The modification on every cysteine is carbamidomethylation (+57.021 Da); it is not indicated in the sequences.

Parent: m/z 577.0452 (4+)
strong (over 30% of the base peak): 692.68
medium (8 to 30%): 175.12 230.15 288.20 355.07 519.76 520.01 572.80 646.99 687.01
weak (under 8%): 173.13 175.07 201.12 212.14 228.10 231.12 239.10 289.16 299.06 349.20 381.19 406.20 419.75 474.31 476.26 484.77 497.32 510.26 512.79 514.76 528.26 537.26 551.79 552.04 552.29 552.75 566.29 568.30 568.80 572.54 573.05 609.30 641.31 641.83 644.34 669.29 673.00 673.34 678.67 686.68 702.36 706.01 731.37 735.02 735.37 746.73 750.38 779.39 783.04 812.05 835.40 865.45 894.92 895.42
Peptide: TKHLREEEEEGEKHRELR (secure)
Formula: C95H157N33O34
Protein's organism: Homo sapiens
Measured neutral mass: 2304.152 Da
Peak annotations:
175.12 → y1
212.14 → b2-H2O
230.15 → b2
288.20 → y2
349.20 → b3-H2O
419.75 → y6²⁺
512.79 → y8²⁺
519.76 → y16⁴⁺
520.01 → y16⁴⁺ iso1
551.79 → y17⁴⁺
552.04 → y17⁴⁺ iso1
552.29 → y17⁴⁺ iso2
568.80 → y9-NH3²⁺
572.54 → p-H2O⁴⁺
572.80 → p-NH3⁴⁺
573.05 → p-NH3⁴⁺ iso1
609.30 → y14³⁺
641.31 → b10²⁺
641.83 → y10²⁺
646.99 → y15³⁺
692.68 → y16³⁺
735.37 → y17³⁺
835.40 → y13²⁺

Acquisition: organism=Homo sapiens. Conditions of this sample: strain: HEK293T; material: cells; treatment: MAGED2 R446C bait; genotype: MAGED2 R446C. Enzymatic digestion was performed using trypsin. Ion dissociation was performed by HCD.